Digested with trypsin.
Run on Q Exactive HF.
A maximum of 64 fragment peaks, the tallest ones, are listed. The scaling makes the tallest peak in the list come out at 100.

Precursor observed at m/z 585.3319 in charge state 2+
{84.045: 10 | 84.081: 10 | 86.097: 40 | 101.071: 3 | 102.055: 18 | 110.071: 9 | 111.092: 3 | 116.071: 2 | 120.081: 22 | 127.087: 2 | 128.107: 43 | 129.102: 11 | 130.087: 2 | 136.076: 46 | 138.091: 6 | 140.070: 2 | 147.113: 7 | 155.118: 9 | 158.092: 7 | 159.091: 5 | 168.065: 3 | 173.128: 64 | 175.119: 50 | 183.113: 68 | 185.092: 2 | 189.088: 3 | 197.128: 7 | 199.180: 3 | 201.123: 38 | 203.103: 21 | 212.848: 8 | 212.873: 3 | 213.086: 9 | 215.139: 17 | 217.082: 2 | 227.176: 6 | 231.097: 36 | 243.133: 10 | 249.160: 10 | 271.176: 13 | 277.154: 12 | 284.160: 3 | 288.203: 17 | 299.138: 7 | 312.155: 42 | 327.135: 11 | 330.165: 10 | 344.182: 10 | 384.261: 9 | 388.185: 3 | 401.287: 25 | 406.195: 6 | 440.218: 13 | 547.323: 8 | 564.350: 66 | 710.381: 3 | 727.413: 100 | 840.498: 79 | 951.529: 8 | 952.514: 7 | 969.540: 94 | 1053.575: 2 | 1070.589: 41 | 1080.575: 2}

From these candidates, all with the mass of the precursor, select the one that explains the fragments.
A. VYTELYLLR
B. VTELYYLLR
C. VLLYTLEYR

The answer is B.

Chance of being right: 0.99
Interpreted peaks: {"84.045": "imm. E-H2O", "86.097": "imm. L/I", "102.055": "imm. E", "136.076": "imm. Y", "158.092": "y1-NH3", "173.128": "a2", "175.119": "y1", "183.113": "b2-H2O", "199.180": "LL-CO internal", "201.123": "b2", "203.103": "TE-CO internal", "213.086": "TE-H2O internal", "215.139": "EL-CO internal", "227.176": "LL internal", "231.097": "TE internal", "243.133": "EL internal", "249.160": "LY-CO internal", "271.176": "y2-NH3", "277.154": "LY internal", "288.203": "y2", "299.138": "YY-CO internal", "312.155": "b3-H2O", "327.135": "YY internal", "330.165": "b3", "344.182": "TEL internal", "384.261": "y3-NH3", "388.185": "ELY-H2O internal", "401.287": "y3", "406.195": "ELY internal", "440.218": "LYY internal", "547.323": "y4-NH3", "564.350": "y4", "710.381": "y5-NH3", "727.413": "y5", "840.498": "y6", "951.529": "y7-H2O", "952.514": "y7-NH3", "969.540": "y7", "1070.589": "y8"}